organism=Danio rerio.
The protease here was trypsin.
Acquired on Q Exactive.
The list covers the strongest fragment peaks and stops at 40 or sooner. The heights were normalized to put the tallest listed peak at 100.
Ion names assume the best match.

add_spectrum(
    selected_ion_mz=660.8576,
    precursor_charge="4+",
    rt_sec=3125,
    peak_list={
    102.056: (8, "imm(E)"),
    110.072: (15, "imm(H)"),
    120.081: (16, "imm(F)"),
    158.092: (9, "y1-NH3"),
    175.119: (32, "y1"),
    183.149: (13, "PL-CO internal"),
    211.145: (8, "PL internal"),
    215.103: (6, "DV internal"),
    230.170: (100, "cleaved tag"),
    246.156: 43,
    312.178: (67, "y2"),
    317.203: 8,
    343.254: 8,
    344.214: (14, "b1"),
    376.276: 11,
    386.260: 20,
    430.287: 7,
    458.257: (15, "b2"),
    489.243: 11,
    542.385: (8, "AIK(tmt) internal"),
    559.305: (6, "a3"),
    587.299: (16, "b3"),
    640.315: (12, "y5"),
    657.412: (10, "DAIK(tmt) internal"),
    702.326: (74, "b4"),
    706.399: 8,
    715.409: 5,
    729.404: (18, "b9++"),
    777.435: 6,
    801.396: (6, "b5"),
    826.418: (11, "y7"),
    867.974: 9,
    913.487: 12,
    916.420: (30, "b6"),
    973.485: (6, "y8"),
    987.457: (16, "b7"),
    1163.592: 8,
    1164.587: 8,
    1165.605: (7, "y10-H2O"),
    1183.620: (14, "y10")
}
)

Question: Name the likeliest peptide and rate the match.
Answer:
1. (tmt)-NNEDVDAIK(tmt)PLFSVNVDHR (confidence 99%)

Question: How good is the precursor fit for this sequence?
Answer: The mass error is -2.3 ppm, as the calculated m/z is 660.8591.

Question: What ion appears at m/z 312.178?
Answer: m/z 312.178, ion y2, the last 2 residues (HR), charge 1+.